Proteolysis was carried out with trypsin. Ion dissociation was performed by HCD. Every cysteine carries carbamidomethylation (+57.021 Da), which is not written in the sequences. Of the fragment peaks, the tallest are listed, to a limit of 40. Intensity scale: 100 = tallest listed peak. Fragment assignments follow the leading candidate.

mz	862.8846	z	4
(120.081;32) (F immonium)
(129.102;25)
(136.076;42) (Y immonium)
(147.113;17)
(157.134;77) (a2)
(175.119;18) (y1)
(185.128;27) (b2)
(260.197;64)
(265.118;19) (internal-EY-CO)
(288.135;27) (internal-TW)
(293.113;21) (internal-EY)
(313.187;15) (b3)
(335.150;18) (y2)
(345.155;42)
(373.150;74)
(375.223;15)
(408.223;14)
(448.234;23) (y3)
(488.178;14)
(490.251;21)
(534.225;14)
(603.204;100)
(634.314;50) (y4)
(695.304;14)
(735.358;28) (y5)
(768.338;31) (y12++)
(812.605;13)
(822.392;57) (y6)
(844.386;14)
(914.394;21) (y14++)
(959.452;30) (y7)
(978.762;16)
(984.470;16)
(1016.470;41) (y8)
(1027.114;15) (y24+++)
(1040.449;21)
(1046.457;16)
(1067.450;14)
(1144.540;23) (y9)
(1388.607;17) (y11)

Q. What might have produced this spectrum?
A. ALQGFFDREGEELEYEFDEQGHSTWLCR (99%)